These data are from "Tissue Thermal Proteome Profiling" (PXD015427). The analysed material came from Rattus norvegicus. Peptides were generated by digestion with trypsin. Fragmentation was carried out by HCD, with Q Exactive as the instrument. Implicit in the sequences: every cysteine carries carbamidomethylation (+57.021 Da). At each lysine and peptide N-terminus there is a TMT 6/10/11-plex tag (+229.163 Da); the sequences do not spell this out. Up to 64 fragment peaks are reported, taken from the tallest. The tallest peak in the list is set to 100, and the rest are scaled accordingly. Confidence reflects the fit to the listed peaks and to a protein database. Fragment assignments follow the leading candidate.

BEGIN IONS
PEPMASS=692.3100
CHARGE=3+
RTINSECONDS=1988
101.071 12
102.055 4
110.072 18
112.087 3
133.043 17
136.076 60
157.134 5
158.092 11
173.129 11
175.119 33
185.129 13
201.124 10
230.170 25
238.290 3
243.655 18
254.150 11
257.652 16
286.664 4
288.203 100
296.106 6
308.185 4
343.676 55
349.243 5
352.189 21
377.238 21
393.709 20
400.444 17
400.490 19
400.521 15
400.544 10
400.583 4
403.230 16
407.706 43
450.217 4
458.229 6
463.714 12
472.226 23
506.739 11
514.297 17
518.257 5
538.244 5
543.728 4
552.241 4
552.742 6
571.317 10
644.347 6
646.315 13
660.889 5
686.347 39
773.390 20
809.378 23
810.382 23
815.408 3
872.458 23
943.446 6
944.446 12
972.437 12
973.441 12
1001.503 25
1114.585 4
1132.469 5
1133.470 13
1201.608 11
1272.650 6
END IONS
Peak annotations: y2 at 288.203 | imm Y at 136.076 | b4++ at 343.676 | b5++ at 407.706 | b4 at 686.347 | y1 at 175.119 | tag ion at 230.170 | y6 13C at 810.382 | b6++ at 472.226 | y6 at 809.378 | b1 at 377.238 | imm H at 110.072 | imm C(cam) at 133.043 | b2 at 514.297 | y3 at 403.230 | b2++ at 257.652 | y5 at 646.315 | imm Q at 101.071 | b6-NH3++ at 463.714 | y7 at 972.437 | y7 13C at 973.441 | y1-NH3 at 158.092 | b3 at 571.317 | b6 at 943.446 | y8 at 1132.469 | a1 at 349.243 | y4 at 518.257 | b7++ at 552.241 | imm E at 102.055 | b7-NH3++ at 543.728 | imm R-NH3 at 112.087
Top candidate: FHGDQECYYQDDLR
How sure: confident, 99%
Modified residues: only the fixed ones; Elemental formula: C87[13C]4H128N23[15N]O30S; Theoretical neutral mass: 2073.9053 Da; Cleavages seen: 13 of 13; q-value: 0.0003; Neutral mass: 2073.908 Da; Order not shown by the fragments: none